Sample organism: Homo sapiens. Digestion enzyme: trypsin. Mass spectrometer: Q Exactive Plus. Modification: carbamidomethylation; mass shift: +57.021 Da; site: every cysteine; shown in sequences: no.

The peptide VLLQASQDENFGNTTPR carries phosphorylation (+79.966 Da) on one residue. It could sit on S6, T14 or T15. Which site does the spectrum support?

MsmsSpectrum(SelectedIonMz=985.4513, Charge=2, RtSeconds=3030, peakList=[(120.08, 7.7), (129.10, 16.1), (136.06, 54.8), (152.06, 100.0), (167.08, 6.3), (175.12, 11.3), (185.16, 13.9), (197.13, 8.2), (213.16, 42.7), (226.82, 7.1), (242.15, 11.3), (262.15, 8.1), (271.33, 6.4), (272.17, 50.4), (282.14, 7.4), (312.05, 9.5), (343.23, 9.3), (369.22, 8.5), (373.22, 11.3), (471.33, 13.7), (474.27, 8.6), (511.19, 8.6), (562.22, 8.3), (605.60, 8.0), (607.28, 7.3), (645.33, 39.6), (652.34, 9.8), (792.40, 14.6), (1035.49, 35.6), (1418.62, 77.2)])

S6 accounts for y6 at 645.33, y7 at 792.40 and y9 at 1035.49, which T14 cannot do. The assignment to S6 agrees with y6 at 645.33, y7 at 792.40 and y9 at 1035.49, while the assignment to T15 does not. Localized to S6: VLLQAS(ph)QDENFGNTTPR.

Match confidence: high, 99%
What each peak is:
* 120.08 = immonium F
* 175.12 = y1
* 185.16 = a2
* 213.16 = b2
* 242.15 = internal LQ
* 272.17 = y2
* 373.22 = y3
* 474.27 = y4
* 645.33 = y6
* 792.40 = y7
* 1035.49 = y9
* 1418.62 = y13-H3PO4